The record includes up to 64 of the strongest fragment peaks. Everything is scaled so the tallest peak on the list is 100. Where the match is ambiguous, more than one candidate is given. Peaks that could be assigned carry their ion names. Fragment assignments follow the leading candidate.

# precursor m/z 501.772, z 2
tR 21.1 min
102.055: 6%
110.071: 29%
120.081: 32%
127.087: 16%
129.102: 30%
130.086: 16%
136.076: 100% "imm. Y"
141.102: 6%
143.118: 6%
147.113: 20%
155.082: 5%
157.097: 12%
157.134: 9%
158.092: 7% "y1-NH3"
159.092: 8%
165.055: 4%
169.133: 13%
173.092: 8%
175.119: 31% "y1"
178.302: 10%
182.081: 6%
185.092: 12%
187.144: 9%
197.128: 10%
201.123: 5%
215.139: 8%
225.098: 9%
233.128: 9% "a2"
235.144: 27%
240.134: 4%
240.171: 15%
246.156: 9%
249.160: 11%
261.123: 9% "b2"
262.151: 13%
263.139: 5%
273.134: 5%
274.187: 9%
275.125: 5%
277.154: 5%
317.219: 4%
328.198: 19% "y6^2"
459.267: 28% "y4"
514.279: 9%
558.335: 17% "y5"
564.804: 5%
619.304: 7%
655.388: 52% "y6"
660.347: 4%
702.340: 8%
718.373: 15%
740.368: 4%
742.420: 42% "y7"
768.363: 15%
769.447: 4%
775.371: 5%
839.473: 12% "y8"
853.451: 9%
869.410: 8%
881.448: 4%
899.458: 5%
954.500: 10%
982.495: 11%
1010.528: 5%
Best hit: YPSPVGINR
Confidence: high
Next best: nothing close
Modifications: none; Theoretical neutral mass: 1001.5294 Da; Share of listed intensity explained: 38%; Bond coverage: 6 of 8; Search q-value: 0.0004; Protein match: EGF-like domain-containing protein (O3P69_020382, A0AAW0TPR6); Protein positions: 158-166

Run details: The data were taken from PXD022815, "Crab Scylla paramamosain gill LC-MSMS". The sample derives from Scylla paramamosain. Protein cleavage by trypsin. How were the spectra acquired? On Orbitrap Fusion Lumos, using HCD.